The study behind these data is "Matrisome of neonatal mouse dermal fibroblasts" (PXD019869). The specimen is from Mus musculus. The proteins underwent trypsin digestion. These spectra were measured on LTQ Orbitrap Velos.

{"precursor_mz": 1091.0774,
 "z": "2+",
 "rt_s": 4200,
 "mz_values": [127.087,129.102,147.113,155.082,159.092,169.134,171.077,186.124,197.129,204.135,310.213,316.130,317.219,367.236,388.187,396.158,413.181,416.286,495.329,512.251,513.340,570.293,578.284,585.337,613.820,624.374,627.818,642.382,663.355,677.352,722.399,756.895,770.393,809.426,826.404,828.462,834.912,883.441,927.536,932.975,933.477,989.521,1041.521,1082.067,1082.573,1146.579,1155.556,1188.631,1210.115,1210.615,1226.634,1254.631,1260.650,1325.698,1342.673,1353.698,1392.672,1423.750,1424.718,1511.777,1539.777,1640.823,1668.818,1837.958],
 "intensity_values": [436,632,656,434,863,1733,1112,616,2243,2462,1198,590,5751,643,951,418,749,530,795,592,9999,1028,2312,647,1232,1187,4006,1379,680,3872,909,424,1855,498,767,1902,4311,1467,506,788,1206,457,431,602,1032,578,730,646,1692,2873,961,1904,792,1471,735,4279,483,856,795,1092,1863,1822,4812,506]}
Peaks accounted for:
y1-H2O	129.10
y1	147.11
W immonium	159.09
internal PV-CO	169.13
y2-H2O	186.12
internal PV	197.13
y2	204.14
internal PVL	310.21
internal WE	316.13
y3	317.22
internal PVLG	367.24
internal WEP	413.18
y4	416.29
internal VWEP	512.25
y5	513.34
b10++	578.28
b5	585.34
y6-H2O	624.37
b11++	627.82
y6	642.38
b12++	677.35
b6	722.40
b13++	770.39
b7	809.43
b14-NH3++	826.40
y7	828.46
b14++	834.91
b15++	883.44
y8	927.54
b16++	932.98
b16++ isotope	933.48
b17++	989.52
b9	1041.52
prec-H2O++	1082.07
prec-NH3++	1082.57
b10	1155.56
a11	1226.63
b11	1254.63
a12	1325.70
b12	1353.70
a13	1511.78
b13	1539.78
a14	1640.82
b14	1668.82
Rank 1: LRDVTHSTMNVVWEPVLGK [99%]
Theoretical neutral mass: 2180.1412 Da | Mass error: -0.4 ppm | Share of listed intensity explained: 82% | Protein match: Collagen alpha-1(XII) chain (Col12a1, Q60847) | Protein positions: 1574-1592 | Protein's organism: Mus musculus